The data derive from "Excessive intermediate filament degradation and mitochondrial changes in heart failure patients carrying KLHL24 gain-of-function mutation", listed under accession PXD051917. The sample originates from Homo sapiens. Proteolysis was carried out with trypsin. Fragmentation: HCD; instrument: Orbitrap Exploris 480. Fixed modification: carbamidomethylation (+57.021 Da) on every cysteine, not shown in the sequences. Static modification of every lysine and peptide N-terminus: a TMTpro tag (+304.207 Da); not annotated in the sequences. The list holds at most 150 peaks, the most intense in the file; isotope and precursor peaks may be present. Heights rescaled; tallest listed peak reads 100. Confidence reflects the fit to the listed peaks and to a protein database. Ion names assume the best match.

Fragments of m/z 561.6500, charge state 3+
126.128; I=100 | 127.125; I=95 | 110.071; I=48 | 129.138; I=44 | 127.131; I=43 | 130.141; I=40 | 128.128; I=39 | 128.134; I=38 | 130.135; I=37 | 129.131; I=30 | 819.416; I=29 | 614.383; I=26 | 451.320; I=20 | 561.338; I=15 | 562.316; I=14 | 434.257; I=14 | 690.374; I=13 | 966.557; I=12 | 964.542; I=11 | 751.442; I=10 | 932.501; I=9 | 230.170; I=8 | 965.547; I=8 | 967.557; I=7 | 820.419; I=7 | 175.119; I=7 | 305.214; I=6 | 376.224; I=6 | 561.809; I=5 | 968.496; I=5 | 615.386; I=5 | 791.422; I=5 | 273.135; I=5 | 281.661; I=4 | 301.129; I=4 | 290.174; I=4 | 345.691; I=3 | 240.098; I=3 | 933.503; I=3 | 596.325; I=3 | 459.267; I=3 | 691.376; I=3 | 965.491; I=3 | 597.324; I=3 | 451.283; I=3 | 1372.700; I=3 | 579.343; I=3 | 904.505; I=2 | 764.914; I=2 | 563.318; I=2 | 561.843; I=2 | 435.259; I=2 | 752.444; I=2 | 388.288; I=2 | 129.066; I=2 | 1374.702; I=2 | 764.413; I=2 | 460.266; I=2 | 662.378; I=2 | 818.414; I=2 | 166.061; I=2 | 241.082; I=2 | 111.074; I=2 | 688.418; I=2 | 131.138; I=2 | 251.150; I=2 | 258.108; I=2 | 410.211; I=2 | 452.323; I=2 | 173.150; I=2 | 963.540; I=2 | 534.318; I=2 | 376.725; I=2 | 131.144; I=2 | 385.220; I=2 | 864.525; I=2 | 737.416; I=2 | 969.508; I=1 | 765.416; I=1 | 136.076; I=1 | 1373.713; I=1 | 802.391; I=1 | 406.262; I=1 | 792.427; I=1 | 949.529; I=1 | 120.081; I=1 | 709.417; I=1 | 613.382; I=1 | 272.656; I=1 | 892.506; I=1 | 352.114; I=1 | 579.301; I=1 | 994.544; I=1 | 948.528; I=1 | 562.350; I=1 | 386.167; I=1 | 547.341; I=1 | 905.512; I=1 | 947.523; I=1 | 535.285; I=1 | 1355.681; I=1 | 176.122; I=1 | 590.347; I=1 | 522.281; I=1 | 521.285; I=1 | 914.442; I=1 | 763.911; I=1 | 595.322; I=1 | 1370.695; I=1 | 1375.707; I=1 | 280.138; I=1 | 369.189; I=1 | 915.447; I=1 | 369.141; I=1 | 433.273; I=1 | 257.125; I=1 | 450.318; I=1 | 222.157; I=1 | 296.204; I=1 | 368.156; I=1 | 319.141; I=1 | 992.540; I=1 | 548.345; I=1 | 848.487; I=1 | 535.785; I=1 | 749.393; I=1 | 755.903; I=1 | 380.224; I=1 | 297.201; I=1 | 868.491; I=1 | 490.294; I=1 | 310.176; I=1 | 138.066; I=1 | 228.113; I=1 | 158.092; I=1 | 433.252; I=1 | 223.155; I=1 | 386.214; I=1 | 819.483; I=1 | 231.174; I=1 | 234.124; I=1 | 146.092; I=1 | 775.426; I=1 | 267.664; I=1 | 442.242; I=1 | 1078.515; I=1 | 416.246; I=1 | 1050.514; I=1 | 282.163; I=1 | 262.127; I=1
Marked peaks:
  110.07 Imm-H
  111.07 Imm-H iso1
  126.13 reporter
  127.13 reporter
  127.13 reporter
  128.13 reporter
  128.13 reporter
  129.13 reporter
  129.14 reporter
  130.14 reporter
  130.14 reporter
  131.14 reporter
  131.14 reporter
  136.08 Imm-Y
  223.16 internal-IH-CO
  240.10 internal-QE-H2O
  251.15 internal-IH
  257.13 internal-QQ
  258.11 internal-QE
  273.14 internal-HY-CO
  301.13 internal-HY
  305.21 whole tag
  368.16 internal-QQE-H2O
  376.22 y3++
  376.73 y3++ iso1
  386.17 internal-QQE
  406.26 a1
  434.26 b1
  435.26 b1 iso1
  451.32 y1
  452.32 y1 iso1
  534.32 a2
  535.29 b6++
  535.79 b6++ iso1
  614.38 y2
  615.39 y2 iso1
  662.38 a3
  690.37 b3
  691.38 b3 iso1
  751.44 y3
  752.44 y3 iso1
  791.42 a4
  792.43 a4 iso1
  802.39 b4-NH3
  819.42 b4
  820.42 b4 iso1
  864.53 y4
  904.51 a5
  905.51 a5 iso1
  932.50 b5
  933.50 b5 iso1
Best match: EQQEIHYK
ID confidence: 0.99
Could also be: none in contention
Share of listed intensity explained: 77%
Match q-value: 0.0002
Species: Homo sapiens
Measured neutral mass: 1681.928 Da
Stretches of unproven order: none